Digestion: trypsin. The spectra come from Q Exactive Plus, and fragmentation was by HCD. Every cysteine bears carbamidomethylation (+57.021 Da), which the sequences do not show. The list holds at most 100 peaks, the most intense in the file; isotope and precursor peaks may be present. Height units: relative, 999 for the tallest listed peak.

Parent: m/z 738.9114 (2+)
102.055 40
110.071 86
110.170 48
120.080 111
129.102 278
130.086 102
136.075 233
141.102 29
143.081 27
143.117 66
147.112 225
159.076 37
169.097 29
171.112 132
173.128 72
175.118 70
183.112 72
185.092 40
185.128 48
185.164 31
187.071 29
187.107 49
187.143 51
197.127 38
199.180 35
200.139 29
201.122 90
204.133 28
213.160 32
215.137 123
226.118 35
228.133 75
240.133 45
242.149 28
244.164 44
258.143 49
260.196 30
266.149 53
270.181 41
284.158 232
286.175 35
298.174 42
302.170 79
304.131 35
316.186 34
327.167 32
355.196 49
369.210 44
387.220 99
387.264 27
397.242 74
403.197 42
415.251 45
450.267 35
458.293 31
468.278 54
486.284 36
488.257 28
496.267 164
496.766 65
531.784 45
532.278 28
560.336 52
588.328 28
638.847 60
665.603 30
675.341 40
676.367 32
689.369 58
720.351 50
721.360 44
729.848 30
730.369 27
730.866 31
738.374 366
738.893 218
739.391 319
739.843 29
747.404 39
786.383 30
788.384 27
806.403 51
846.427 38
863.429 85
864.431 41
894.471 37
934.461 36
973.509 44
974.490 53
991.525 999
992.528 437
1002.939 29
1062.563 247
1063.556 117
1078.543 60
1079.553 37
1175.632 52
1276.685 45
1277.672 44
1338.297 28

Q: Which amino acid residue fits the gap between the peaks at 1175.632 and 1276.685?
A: Gap 101.053: threonine (T), residue mass 101.048.

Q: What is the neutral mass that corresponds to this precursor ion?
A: Subtract 1.00728 from the m/z and multiply the result by 2: 1475.808 Da.

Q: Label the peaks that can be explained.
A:
immonium F: 120.08
y1-18: 129.10
y1-17: 130.09
int. AP-28: 141.10
y1: 147.11
int. AS: 159.08
int. AP: 169.10
a2: 173.13
b2-18: 183.11
int. LA: 185.13
int. TL-28: 187.14
int. TL-18: 197.13
b2: 201.12
int. TL: 215.14
y2-17: 258.14
b3-18: 284.16
int. TLA: 286.18
int. TTL-18: 298.17
b3: 302.17
int. TTL: 316.19
int. TTLA: 387.22
b4-18: 397.24
int. PFAS: 403.20
b4: 415.25
a5: 458.29
b5-18: 468.28
b5: 486.28
y9^2: 496.27
y9^2 isotope: 496.77
y10^2: 531.78
y11^2: 588.33
y12^2: 638.85
y6: 676.37
y13^2: 689.37
y7-17: 730.37
y7: 747.40
y8: 894.47
y9-18: 973.51
y9-17: 974.49
y9: 991.53
y9 isotope: 992.53
y10: 1062.56
y11: 1175.63
y12: 1276.69

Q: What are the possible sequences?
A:
1. VTTLAPFASRGTQK (confident)